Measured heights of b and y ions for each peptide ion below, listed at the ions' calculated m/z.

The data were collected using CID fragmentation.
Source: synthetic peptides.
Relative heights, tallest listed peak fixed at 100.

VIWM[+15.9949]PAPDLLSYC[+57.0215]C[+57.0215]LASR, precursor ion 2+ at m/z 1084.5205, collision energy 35
333.188	3	y_3
399.239	10	b_3
446.272	3	y_4
546.274	25	b_4
565.260	1	y_9²⁺
606.303	5	y_5
643.327	2	b_5
679.316	1	y_11²⁺
714.364	16	b_6
727.842	11	y_12²⁺
763.361	3	y_13²⁺
766.333	14	y_6
811.887	44	y_14²⁺
885.405	26	y_15²⁺
926.444	3	b_8
929.397	16	y_7
978.444	82	y_16²⁺
1016.429	35	y_8
1034.986	8	y_17²⁺
1039.528	18	b_9
1129.513	14	y_9
1152.612	11	b_10
1239.644	3	b_11
1242.597	12	y_10
1357.624	3	y_11
1402.708	5	b_12
1454.677	66	y_12
1525.714	7	y_13
1562.738	3	b_13
1622.766	100	y_14
1722.769	2	b_14
1769.802	3	y_15
1835.853	2	b_15
1906.890	3	b_16
1955.881	2	y_16
1993.922	2	b_17

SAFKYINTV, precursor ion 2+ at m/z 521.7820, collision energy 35
159.076	6	b_2
219.134	19	y_2
299.155	1	b_5²⁺
306.145	5	b_3
333.177	20	y_3
369.213	3	y_6²⁺
412.719	4	b_7²⁺
434.240	17	b_4
442.747	21	y_7²⁺
446.261	3	y_4
463.243	100	b_8²⁺
478.266	6	y_8²⁺
597.303	4	b_5
609.324	8	y_5
710.387	37	b_6
737.419	11	y_6
824.430	31	b_7
884.488	31	y_7
925.478	15	b_8
955.525	1	y_8

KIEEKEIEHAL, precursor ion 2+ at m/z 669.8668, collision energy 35
203.139	1	y_2
242.186	1	b_2
340.198	3	y_3
356.187	1	y_6²⁺
371.229	3	b_3
379.208	1	b_6²⁺
420.235	1	y_7²⁺
469.241	7	y_4
484.756	5	y_8²⁺
500.271	4	b_4
549.277	3	y_9²⁺
568.801	26	b_9²⁺
582.325	10	y_5
604.320	100	b_10²⁺
605.819	19	y_10²⁺
628.366	10	b_5
711.367	3	y_6
757.409	4	b_6
839.462	5	y_7
870.493	6	b_7
968.505	8	y_8
999.536	7	b_8
1097.547	10	y_9
1136.595	2	b_9
1207.632	3	b_10
1210.631	7	y_10

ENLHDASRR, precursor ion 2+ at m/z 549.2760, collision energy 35
175.119	16	y_1
244.093	62	b_2
245.148	6	y_4²⁺
247.622	2	b_4²⁺
305.135	2	b_5²⁺
340.654	12	b_6²⁺
357.177	6	b_3
371.191	11	y_6²⁺
384.170	47	b_7²⁺
418.252	8	y_3
427.733	82	y_7²⁺
462.220	17	b_8²⁺
489.289	17	y_4
494.236	17	b_4
604.316	3	y_5
680.300	1	b_6
767.332	7	b_7
854.459	100	y_7
923.433	19	b_8
968.502	8	y_8

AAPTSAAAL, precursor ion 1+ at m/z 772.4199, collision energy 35
240.134	1	b_3
274.176	1	y_3
341.182	1	b_4
345.213	1	y_4
428.214	4	b_5
432.245	2	y_5
499.251	20	b_6
533.293	1	y_6
570.288	46	b_7
630.346	56	y_7
641.325	100	b_8
701.383	1	y_8

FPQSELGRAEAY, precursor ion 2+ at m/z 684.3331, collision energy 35
245.128	6	b_2
253.118	12	y_2
373.187	8	b_3
382.161	1	y_3
390.206	1	y_7²⁺
453.198	3	y_4
454.727	2	y_8²⁺
458.238	4	b_8²⁺
460.219	5	b_4
493.756	7	b_9²⁺
498.243	1	y_9²⁺
558.278	64	b_10²⁺
562.273	11	y_10²⁺
589.262	13	b_5
593.796	96	b_11²⁺
609.299	8	y_5
610.799	100	y_11²⁺
666.321	61	y_6
702.346	9	b_6
759.367	3	b_7
779.405	41	y_7
908.447	18	y_8
915.468	13	b_8
986.505	10	b_9
995.479	45	y_9
1115.548	25	b_10
1123.538	21	y_10
1186.585	9	b_11
1220.591	3	y_11

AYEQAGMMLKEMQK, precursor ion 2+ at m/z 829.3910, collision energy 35
235.108	1	b_2
275.171	4	y_2
364.150	7	b_3
406.212	17	y_3
492.209	6	b_4
535.254	34	y_4
548.272	6	y_9²⁺
562.267	1	b_10²⁺
563.246	14	b_5
583.790	6	y_10²⁺
620.267	6	b_6
626.789	2	b_11²⁺
647.819	32	y_11²⁺
663.349	40	y_5
692.309	6	b_12²⁺
712.341	48	y_12²⁺
751.308	13	b_7
756.338	5	b_13²⁺
776.433	41	y_6
793.872	13	y_13²⁺
882.348	10	b_8
907.474	46	y_7
995.432	18	b_9
1038.514	26	y_8
1095.536	100	y_9
1123.527	5	b_10
1166.573	67	y_10
1252.570	34	b_11
1294.632	12	y_11
1383.611	28	b_12
1423.674	8	y_12
1511.669	21	b_13

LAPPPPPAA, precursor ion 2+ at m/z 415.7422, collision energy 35
161.092	6	y_2
185.128	63	b_2
258.145	20	y_3
282.181	8	b_3
355.198	82	y_4
379.234	82	b_4
452.250	45	y_5
476.287	85	b_5
549.303	17	y_6
573.340	27	b_6
646.356	100	y_7
670.392	9	b_7
717.393	37	y_8
741.429	28	b_8

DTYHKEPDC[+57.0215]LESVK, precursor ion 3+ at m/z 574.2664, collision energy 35
167.110	1	y_3²⁺
217.082	4	b_2
231.632	1	y_4²⁺
246.181	3	y_2
259.106	1	b_4²⁺
323.153	1	b_5²⁺
333.213	10	y_3
368.189	1	y_6²⁺
380.145	1	b_3
387.674	5	b_6²⁺
436.201	9	b_7²⁺
462.256	11	y_4
474.229	37	y_8²⁺
493.714	44	b_8²⁺
517.204	13	b_4
538.750	2	y_9²⁺
575.340	1	y_5
602.798	40	y_10²⁺
630.272	7	b_10²⁺
645.299	7	b_5
671.327	100	y_11²⁺
694.793	7	b_11²⁺
735.371	45	y_6
738.309	13	b_12²⁺
752.859	56	y_12²⁺
774.342	20	b_6
787.843	9	b_13²⁺
803.383	1	y_13²⁺
850.398	7	y_7
871.394	1	b_7
947.450	21	y_8
986.421	2	b_8
1076.493	9	y_9
1146.452	1	b_9
1204.588	3	y_10
1259.536	1	b_10
1341.647	1	y_11
1388.579	1	b_11
1475.611	1	b_12